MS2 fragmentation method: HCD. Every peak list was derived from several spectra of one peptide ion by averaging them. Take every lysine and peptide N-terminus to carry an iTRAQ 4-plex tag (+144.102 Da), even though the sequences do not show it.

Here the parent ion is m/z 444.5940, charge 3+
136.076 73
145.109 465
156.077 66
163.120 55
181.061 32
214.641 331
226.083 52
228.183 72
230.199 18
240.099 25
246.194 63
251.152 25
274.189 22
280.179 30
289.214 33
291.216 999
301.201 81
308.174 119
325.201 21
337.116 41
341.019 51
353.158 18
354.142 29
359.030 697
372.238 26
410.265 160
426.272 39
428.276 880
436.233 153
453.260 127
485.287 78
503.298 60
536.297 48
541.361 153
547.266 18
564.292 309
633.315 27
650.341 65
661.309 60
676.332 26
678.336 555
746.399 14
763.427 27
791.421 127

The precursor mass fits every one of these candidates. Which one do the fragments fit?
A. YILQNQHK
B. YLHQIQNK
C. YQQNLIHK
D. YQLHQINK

Answer: C
A count of matched b and y ions gives 4 for A, 2 for B, 9 for C and 3 for D.

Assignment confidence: 0.99
Assigned peaks: 291.216 (y1) | 428.276 (y2) | 214.641 (y2^2+) | 541.361 (y3) | 308.174 (b1) | 436.233 (b2) | 564.292 (b3) | 678.336 (b4) | 791.421 (b5) | 274.189 (y1-17) | 410.265 (y2-18) | 547.266 (b3-17) | 661.309 (b4-17) | 280.179 (a1) | 536.297 (a3) | 650.341 (a4) | 763.427 (a5) | 251.152 (int. IH) | 136.076 (Y immonium) | 145.109 (cleaved tag)